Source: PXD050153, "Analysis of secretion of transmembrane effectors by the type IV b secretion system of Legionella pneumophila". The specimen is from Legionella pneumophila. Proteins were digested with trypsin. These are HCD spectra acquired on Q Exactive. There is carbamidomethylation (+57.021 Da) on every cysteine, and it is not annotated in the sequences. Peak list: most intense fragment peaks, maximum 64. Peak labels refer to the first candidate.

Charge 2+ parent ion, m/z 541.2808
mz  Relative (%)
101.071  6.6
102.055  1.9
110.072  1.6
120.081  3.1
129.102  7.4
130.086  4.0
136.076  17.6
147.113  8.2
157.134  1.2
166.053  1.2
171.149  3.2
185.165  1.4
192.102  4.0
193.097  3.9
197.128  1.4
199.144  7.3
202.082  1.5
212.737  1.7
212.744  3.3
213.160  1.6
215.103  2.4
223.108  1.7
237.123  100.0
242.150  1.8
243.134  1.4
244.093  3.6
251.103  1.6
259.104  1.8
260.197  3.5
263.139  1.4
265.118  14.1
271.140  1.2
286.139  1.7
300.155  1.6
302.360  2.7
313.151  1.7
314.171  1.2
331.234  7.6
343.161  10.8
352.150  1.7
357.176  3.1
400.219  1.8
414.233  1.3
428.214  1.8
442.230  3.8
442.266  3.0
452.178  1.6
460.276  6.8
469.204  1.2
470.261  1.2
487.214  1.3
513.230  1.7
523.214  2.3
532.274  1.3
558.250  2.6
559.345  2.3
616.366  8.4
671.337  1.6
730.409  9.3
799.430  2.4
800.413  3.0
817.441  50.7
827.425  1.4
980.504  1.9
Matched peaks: 147.113 y1 +K, 260.197 y2 +L, 331.234 y3 +A, 460.276 y4 +E, 559.345 y5 +V, 616.366 y6 +G, 730.409 y7 +N, 817.441 y8 +S, 980.504 y9 +Y, 265.118 b2 +TY, 352.150 b3 +S, 523.214 b5 +NG, 129.102 y1-H2O, 130.086 y1-NH3, 442.266 y4-H2O, 799.430 y8-H2O, 800.413 y8-NH3, 400.219 y8-H2O^2+, 237.123 a2, 532.274 precursor-H2O^2+, 202.082 int(SN), 223.108 int(YS-CO), 251.103 int(YS), 259.104 int(SNG), 271.140 int(NGV), 286.139 int(GVE), 300.155 int(VEA), 314.171 int(EAL), 357.176 int(GVEA), 102.055 E immonium, 136.076 Y immonium
Call: TYSNGVEALK 0.99
Calculated mass: 1080.5451 Da | Error: +1.8 ppm | Backbone bonds with an ion: 9 of 9 | Neutral mass: 1080.547 Da